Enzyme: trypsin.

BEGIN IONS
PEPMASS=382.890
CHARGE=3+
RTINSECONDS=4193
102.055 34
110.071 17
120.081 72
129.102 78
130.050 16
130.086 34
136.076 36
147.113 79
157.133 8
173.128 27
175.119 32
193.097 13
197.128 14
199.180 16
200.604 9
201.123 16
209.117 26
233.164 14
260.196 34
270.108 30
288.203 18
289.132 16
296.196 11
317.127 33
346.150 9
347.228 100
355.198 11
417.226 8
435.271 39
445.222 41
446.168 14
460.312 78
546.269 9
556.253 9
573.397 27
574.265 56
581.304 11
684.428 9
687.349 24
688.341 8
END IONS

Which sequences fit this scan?
KC(+57.02)GVEIISLK, near certain, 99%

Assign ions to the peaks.
- 347.228: y3
- 147.113: y1
- 460.312: y4
- 129.102: y1-H2O
- 574.265: b5
- 445.222: b4
- 102.055: immonium E
- 260.196: y2
- 130.086: y1-NH3
- 317.127: C(+57.02)GV internal
- 173.128: IS-CO internal
- 573.397: y5
- 687.349: b6
- 201.123: IS internal
- 289.132: b2
- 446.168: C(+57.02)GVE internal
- 546.269: a5
- 346.150: b3
- 556.253: b5-H2O
- 684.428: y6-H2O
- 417.226: a4

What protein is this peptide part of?
Long-chain-fatty-acid--CoA ligase 1 (Acsl1, P41216), residues 241 to 250.

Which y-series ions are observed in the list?
y1, y2, y3, y4 and y5.

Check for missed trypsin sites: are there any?
Total missed: 1 (after K1).

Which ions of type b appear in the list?
b2, b3, b4, b5 and b6.